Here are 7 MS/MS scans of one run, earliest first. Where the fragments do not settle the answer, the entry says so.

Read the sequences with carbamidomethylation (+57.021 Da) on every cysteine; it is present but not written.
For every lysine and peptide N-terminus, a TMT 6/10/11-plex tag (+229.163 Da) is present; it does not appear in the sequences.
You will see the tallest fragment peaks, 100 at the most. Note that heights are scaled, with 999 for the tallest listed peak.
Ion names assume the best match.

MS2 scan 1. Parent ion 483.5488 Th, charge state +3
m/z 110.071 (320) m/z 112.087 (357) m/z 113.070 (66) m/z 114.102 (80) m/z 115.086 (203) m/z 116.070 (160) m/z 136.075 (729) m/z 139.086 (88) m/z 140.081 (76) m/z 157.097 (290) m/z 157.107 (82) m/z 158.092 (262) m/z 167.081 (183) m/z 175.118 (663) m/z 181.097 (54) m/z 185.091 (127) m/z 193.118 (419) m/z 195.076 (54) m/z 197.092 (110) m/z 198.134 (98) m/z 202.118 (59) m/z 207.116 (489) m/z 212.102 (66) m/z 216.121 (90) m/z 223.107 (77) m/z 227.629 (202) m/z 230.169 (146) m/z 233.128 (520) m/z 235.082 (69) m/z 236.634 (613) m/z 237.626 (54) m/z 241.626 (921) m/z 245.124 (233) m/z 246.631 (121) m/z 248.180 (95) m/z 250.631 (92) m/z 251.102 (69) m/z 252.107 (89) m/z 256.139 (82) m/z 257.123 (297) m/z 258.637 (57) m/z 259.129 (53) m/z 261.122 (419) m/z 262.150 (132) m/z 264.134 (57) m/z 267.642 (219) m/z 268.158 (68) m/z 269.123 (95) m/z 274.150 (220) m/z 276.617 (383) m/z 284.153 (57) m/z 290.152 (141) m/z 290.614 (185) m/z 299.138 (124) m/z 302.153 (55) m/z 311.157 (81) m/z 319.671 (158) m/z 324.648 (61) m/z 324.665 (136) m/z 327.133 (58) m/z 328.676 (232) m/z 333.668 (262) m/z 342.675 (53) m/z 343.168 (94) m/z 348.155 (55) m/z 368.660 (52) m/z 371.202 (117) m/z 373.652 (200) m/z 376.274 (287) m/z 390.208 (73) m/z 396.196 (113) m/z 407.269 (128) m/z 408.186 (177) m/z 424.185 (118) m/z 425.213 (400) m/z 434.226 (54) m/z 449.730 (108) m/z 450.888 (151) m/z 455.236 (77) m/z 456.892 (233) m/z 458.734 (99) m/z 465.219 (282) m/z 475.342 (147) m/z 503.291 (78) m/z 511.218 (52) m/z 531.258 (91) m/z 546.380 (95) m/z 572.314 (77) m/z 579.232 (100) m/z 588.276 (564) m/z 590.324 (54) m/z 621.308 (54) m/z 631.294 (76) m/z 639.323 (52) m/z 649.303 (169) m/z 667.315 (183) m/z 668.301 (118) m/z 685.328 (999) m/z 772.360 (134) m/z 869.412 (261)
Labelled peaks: 241.626: y(4)(2+) | 136.075: imm. Y | 175.118: y(1) | 465.219: y(4)-NH3 | 333.668: y(6)(2+) | 158.092: y(1)-NH3 | 649.303: y(6)-NH3 | 290.152: y(5)(2+) | 324.665: y(6)-H2O(2+) | 511.218: b(3)
Best candidate: GS[Phospho]GSGQSPSYGR (prob. 0.40); or GSGSGQS[Phospho]PSYGR (prob. 0.25); or GSGS[Phospho]GQSPSYGR (prob. 0.15); or anything else (prob. 0.20)
The doubt is over which residue is modified.

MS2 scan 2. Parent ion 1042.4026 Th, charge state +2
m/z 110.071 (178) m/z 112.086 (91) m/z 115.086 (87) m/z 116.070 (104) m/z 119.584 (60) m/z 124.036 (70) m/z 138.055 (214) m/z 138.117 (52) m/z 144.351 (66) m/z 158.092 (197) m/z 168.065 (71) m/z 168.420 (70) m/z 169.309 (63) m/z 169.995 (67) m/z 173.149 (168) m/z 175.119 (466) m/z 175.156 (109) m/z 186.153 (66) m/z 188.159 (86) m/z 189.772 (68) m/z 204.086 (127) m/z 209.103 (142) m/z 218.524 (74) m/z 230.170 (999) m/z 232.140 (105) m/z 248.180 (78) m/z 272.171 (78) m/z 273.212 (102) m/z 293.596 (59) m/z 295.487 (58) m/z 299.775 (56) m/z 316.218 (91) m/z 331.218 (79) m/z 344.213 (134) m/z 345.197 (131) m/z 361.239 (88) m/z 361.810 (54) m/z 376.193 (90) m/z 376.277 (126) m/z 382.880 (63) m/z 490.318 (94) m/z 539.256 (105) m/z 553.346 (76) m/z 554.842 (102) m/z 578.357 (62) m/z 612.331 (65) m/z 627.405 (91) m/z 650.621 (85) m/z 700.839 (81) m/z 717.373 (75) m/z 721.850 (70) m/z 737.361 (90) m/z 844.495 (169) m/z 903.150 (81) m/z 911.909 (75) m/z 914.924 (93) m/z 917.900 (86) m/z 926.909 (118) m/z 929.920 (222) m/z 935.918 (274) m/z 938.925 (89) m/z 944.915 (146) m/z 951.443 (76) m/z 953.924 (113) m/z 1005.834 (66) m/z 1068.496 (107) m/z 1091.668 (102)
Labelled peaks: 230.170: whole tag | 175.119: y(1) | 158.092: y(1)-NH3 | 344.213: b(1) | 539.256: y(5) | 232.140: y(2) | 316.218: a(1) | 112.086: imm. R-NH3 | 376.193: y(4)
Best candidate: NQGGY[Phospho]GGS[Phospho]SSSSSYGSGR (prob. 0.10); or NQGGY[Phospho]GGSS[Phospho]SSSSYGSGR (prob. 0.10); or NQGGY[Phospho]GGSSS[Phospho]SSSYGSGR (prob. 0.05); or NQGGY[Phospho]GGSSSSSS[Phospho]YGSGR (prob. 0.05); or anything else (prob. 0.70)
The doubt is over which residue is modified.

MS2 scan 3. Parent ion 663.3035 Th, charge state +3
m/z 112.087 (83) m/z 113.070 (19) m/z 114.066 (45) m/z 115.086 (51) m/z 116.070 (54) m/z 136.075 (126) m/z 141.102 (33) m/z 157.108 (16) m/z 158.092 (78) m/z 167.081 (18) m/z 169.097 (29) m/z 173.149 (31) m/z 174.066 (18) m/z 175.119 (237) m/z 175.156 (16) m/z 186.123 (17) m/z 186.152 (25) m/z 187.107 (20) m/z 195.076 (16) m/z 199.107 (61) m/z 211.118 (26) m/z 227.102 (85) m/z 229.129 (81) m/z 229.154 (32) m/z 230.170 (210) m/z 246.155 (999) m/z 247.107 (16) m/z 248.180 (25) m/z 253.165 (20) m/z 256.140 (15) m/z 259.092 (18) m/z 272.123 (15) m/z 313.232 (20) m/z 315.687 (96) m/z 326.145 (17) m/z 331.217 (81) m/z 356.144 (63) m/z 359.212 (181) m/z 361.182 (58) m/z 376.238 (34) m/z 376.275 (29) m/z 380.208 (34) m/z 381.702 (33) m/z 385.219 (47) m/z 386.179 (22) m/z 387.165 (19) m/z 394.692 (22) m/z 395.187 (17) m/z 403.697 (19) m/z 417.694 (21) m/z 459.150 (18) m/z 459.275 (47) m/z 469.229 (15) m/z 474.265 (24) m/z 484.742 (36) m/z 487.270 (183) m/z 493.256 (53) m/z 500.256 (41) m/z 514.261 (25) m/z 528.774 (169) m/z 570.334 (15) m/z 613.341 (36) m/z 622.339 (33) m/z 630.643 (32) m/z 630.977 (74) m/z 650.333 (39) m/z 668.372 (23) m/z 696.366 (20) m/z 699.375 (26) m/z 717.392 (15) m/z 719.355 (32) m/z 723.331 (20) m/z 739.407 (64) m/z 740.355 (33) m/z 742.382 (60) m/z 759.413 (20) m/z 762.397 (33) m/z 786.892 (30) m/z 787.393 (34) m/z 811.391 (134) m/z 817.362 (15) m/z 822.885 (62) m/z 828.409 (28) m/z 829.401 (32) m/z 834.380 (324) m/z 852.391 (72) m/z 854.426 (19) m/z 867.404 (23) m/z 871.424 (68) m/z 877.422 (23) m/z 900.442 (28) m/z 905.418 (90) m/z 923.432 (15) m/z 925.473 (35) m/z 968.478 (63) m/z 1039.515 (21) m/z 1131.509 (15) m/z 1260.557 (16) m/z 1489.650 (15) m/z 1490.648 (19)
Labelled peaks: 246.155: y(2) | 834.380: b(5)-H3PO4 | 175.119: y(1) | 230.170: whole tag | 487.270: b(2) | 359.212: b(1) | 528.774: y(9)(2+) | 136.075: imm. Y | 315.687: y(5)(2+) | 905.418: b(6)-H3PO4 | 227.102: internal PE | 112.087: imm. R-NH3 | 229.129: y(2)-NH3 | 331.217: a(1) | 158.092: y(1)-NH3 | 871.424: y(7)-NH3 | 356.144: internal PEE | 968.478: y(8)-NH3 | 822.885: b(12)-H3PO4(2+) | 199.107: internal PE-CO | 742.382: y(6)-NH3 | 361.182: y(3) | 493.256: y(8)(2+) | 459.275: a(2) | 385.219: internal IRD | 500.256: y(4)-NH3 | 650.333: b(3) | 484.742: y(8)-NH3(2+) | 613.341: y(5)-NH3 | 380.208: y(6)(2+) | 141.102: internal AP-CO | 740.355: internal PEEIRD | 622.339: a(3) | 630.643: p-H3PO4(3+) | 719.355: b(4)-H3PO4 | 169.097: internal AP | 514.261: internal EIRD | 1039.515: y(9)-NH3 | 759.413: y(6) | 259.092: internal EE | 157.108: y(1)-H2O | 1260.557: b(9)-H3PO4 | 469.229: internal PEEI | 1131.509: b(8)-H3PO4
Best candidate: EQYS[Phospho]DAPEEIRDAR (prob. 0.99)
Molecular formula: C77[13C]4H128N22[15N]O33P | Mass error: -0.0 ppm | Intensity explained: 72% | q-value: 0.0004 | From protein: Neuroguidin (NGDN, Q8NEJ9)

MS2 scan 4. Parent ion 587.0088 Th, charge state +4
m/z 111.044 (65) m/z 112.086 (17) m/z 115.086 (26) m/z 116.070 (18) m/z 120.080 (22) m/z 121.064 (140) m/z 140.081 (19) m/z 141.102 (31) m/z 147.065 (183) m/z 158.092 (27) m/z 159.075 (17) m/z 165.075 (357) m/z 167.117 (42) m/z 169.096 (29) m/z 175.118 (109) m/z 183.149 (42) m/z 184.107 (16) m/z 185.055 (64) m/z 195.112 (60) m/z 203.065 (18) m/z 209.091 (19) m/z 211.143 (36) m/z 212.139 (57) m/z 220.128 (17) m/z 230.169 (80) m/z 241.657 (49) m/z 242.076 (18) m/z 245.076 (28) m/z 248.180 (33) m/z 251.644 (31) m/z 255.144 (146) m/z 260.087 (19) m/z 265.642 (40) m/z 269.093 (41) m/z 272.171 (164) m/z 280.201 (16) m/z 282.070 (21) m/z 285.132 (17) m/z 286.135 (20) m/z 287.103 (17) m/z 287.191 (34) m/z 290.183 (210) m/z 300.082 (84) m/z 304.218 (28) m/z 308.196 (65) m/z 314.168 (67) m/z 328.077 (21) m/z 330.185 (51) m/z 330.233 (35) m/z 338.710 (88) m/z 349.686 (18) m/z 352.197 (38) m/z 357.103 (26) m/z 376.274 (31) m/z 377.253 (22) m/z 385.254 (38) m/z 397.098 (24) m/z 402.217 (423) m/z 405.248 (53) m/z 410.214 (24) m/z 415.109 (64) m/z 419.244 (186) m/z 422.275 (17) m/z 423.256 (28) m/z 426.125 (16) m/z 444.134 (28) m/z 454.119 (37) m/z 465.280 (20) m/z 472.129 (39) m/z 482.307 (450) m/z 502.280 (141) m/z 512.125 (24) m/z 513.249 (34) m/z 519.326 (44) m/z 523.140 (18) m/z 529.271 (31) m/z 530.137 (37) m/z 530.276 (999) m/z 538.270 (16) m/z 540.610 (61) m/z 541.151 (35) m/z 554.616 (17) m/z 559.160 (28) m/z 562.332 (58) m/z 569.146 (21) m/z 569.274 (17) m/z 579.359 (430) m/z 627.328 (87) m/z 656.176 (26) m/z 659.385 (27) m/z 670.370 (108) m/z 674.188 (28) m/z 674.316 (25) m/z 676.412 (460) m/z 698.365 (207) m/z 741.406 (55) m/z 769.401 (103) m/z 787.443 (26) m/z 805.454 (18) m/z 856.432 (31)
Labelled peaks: 530.276: b(3) | 676.412: y(6) | 482.307: y(4) | 579.359: y(5) | 402.217: b(2) | 290.183: y(5)(2+) | 698.365: b(5) | 272.171: y(2) | 255.144: y(2)-NH3 | 502.280: a(3) | 175.118: y(1) | 670.370: a(5) | 769.401: b(6) | 338.710: y(6)(2+) | 627.328: b(4) | 230.169: whole tag | 308.196: internal PPL | 195.112: internal PP | 562.332: y(5)-NH3 | 741.406: a(6) | 405.248: internal PPPL | 241.657: y(4)(2+) | 167.117: internal PP-CO | 183.149: internal PL-CO | 385.254: y(3) | 211.143: internal PL | 287.191: b(1) | 513.249: b(3)-NH3 | 856.432: b(7) | 141.102: internal PA-CO | 169.096: internal PA | 245.076: internal DE | 659.385: y(6)-NH3 | 158.092: y(1)-NH3 | 787.443: y(7)-H2O | 465.280: y(4)-NH3 | 260.087: internal SGD | 805.454: y(7) | 242.076: internal SGD-H2O | 112.086: imm. R-NH3 | 159.075: internal AS
Best candidate: GDQPAASGDS[Phospho]DDDEPPPLPR (prob. 0.90); or GDQPAAS[Phospho]GDSDDDEPPPLPR (prob. 0.10)
The doubt is over which residue is modified.
Molecular formula: C91[13C]4H147N25[15N]O41P | Mass error: +0.1 ppm | Intensity explained: 66% | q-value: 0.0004 | From protein: Membrane-associated progesterone receptor component 1 (PGRMC1, O00264)

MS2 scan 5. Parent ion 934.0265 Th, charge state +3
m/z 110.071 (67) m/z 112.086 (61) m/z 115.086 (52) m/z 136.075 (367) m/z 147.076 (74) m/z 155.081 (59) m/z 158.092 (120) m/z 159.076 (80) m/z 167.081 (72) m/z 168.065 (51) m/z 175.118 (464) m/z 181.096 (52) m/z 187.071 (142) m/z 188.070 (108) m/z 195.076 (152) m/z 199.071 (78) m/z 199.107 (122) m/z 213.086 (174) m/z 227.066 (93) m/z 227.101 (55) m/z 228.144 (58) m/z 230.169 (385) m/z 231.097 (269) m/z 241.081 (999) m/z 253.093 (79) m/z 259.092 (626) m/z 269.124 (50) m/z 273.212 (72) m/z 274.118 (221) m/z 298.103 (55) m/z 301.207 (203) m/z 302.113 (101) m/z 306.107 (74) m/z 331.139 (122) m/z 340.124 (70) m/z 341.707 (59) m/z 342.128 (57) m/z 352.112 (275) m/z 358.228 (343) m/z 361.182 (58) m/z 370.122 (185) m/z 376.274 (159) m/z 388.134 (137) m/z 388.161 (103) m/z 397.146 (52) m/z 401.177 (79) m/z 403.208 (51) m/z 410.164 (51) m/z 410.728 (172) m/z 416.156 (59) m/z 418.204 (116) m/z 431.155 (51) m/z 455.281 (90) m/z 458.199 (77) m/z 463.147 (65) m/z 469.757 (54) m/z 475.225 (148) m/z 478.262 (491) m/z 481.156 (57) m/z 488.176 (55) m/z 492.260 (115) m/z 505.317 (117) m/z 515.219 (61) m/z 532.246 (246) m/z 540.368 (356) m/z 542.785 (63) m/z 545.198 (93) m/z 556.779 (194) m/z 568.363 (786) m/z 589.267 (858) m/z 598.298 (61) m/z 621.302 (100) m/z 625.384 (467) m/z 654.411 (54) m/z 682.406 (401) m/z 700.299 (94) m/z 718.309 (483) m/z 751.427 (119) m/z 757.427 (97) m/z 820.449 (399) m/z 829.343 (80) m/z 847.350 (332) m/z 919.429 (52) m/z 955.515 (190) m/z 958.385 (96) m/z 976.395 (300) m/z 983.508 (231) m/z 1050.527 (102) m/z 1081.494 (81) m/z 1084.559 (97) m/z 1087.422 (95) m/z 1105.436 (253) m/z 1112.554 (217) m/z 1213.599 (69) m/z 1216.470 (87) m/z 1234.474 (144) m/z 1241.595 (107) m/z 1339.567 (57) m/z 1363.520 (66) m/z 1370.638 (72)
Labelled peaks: 241.081: internal EE-H2O | 589.267: y(7) | 568.363: b(4) | 259.092: internal EE | 718.309: y(8) | 625.384: b(5) | 175.118: y(1) | 682.406: b(6) | 230.169: whole tag | 136.075: imm. Y | 540.368: a(4) | 358.228: b(2) | 847.350: y(9) | 976.395: y(10) | 231.097: internal EE-CO | 1105.436: y(11) | 532.246: y(6) | 301.207: b(1) | 370.122: internal EEE-H2O | 475.225: y(5) | 1234.474: y(12) | 187.071: internal EG | 388.134: internal EEE | 158.092: y(1)-NH3 | 751.427: b(7)-H3PO4 | 418.204: y(4) | 958.385: y(10)-H2O | 1087.422: y(11)-H2O | 700.299: y(8)-H2O | 455.281: b(3) | 1216.470: y(12)-H2O | 1081.494: b(9)-H3PO4 | 829.343: y(9)-H2O | 159.076: internal EG-CO | 401.177: y(4)-NH3 | 458.199: y(5)-NH3 | 273.212: a(1) | 1363.520: y(13) | 112.086: imm. R-NH3 | 515.219: y(6)-NH3 | 155.081: internal GP | 361.182: y(3) | 1339.567: b(11)-H3PO4 | 654.411: a(6) | 181.096: y(3)(2+)
Best candidate: AGPLGGS[Phospho]S[Phospho]YEEEEEEEEGGGGGER (prob. 0.65); or AGPLGGS[Phospho]SY[Phospho]EEEEEEEEGGGGGER (prob. 0.20); or AGPLGGSS[Phospho]Y[Phospho]EEEEEEEEGGGGGER (prob. 0.10)
The doubt is over which residue is modified.
From protein: Nectin-1 (NECTIN1, Q15223)

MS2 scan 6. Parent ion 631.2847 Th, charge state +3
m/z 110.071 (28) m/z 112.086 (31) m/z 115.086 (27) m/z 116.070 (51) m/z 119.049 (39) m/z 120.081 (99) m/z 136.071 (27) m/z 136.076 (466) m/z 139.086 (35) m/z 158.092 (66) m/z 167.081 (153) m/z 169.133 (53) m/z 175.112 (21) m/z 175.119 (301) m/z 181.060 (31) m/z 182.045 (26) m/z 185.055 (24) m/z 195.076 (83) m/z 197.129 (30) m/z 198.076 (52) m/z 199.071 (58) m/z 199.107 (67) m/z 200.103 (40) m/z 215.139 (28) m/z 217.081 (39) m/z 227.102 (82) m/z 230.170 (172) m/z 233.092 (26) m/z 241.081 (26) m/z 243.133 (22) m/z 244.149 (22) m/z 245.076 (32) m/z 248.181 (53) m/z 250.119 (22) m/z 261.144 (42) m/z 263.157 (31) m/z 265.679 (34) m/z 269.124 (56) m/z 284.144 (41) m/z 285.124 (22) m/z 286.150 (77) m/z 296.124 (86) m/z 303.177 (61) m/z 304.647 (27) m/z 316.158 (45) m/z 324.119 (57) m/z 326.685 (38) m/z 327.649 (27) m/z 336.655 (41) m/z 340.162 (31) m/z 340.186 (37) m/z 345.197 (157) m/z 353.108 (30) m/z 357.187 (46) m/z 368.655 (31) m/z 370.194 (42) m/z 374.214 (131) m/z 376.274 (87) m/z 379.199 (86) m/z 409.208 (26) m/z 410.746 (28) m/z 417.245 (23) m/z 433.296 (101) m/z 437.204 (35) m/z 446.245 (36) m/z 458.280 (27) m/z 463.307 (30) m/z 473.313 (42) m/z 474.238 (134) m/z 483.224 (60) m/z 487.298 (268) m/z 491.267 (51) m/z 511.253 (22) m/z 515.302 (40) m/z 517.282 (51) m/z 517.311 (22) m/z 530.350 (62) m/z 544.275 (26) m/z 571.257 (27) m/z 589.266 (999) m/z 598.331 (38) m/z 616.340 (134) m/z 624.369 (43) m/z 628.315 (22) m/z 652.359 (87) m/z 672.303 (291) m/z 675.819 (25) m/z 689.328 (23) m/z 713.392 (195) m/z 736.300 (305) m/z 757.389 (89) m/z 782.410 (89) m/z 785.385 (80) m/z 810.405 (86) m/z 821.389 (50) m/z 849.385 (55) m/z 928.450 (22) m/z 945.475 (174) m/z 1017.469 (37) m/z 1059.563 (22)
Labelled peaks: 589.266: b(3) | 136.076: imm. Y | 736.300: b(4) | 175.119: y(1) | 672.303: b(4)-CH4SO | 487.298: y(4) | 713.392: y(6) | 945.475: y(8)-H3PO4 | 230.170: whole tag | 345.197: b(1) | 616.340: y(5) | 474.238: b(2) | 374.214: y(3) | 782.410: y(7)-H3PO4 | 227.102: internal PE | 785.385: b(5)-CH4SO | 286.150: y(2)-NH3 | 199.107: internal PE-CO | 158.092: y(1)-NH3 | 303.177: y(2) | 849.385: b(5) | 821.389: a(5) | 357.187: y(3)-NH3 | 200.103: internal AQ | 217.081: internal ED-CO | 598.331: y(5)-H2O | 340.186: internal PEL | 446.245: a(2) | 245.076: internal ED | 112.086: imm. R-NH3 | 215.139: internal EL-CO | 571.257: b(3)-H2O | 243.133: internal EL | 244.149: y(4)(2+)
Best candidate: DEDM[Oxidation]LYS[Phospho]PELAQR (prob. 0.99)
Molecular formula: C74[13C]4H124N18[15N]O31PS | Mass error: +2.6 ppm | Intensity explained: 62% | From protein: WW domain-binding protein 11 (WBP11, Q9Y2W2)

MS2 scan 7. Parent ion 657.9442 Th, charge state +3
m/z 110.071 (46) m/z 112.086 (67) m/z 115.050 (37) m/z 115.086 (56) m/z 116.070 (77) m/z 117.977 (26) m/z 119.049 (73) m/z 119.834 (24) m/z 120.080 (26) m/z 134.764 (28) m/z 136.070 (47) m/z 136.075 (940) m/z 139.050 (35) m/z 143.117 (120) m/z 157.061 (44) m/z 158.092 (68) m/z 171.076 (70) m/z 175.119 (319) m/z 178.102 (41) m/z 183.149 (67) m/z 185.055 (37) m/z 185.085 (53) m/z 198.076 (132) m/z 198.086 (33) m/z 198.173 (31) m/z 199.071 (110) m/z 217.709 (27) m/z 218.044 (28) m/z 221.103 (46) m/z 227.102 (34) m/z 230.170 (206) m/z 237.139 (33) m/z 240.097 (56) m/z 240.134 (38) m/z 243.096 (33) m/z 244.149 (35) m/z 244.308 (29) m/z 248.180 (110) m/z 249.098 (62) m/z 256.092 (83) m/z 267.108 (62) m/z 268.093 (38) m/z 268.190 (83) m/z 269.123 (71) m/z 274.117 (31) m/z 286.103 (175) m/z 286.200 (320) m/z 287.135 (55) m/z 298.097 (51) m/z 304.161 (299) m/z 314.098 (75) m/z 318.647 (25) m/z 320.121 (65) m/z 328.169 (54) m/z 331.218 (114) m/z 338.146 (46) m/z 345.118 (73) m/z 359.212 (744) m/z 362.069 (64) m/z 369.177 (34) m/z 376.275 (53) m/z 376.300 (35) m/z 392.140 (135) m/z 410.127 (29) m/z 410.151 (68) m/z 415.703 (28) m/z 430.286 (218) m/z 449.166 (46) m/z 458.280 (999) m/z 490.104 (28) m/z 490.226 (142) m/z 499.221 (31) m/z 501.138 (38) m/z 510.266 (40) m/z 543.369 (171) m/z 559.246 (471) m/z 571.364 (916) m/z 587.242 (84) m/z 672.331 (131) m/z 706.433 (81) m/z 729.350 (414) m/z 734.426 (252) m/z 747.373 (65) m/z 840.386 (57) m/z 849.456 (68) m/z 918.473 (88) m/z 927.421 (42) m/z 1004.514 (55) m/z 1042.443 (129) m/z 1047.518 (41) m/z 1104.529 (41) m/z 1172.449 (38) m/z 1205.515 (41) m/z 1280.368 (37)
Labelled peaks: 458.280: b(2) | 136.075: imm. Y | 571.364: b(3) | 359.212: b(1) | 559.246: y(5)-H3PO4 | 729.350: y(7)-H3PO4 | 175.119: y(1) | 304.161: y(2) | 734.426: b(4) | 430.286: a(2) | 230.170: whole tag | 543.369: a(3) | 490.226: y(4) | 672.331: y(6)-H3PO4 | 331.218: a(1) | 918.473: b(6)-H3PO4 | 706.433: a(4) | 158.092: y(1)-NH3 | 849.456: b(5) | 112.086: imm. R-NH3 | 287.135: y(2)-NH3 | 1047.518: b(7)-H3PO4 | 1104.529: b(8)-H3PO4
Best candidate: EVLYDS[Phospho]EGLS[Phospho]GEER (prob. 0.99)
Molecular formula: C74[13C]4H125N18[15N]O36P2 | Mass error: -0.3 ppm | Intensity explained: 62% | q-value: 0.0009 | From protein: Splicing factor, arginine/serine-rich 19 (SCAF1, Q9H7N4)

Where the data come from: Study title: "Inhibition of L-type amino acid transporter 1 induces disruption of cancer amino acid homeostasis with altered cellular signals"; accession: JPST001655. The sample was prepared from Homo sapiens. Phosphoproteomics of three human biliary tract cancer cell lines treated briefly with the LAT1 inhibitor JPH203 versus untreated controls. Cells were treated for 15 or 30 minutes to find immediate phosphorylation signaling changes. The sample: material: biliary tract cancer cells; strain: KKU-100; time: 15 min; extract: Fe(III)-IMAC phosphopeptide enrichment. Digestion was done with trypsin. Analysis was carried out on Q Exactive.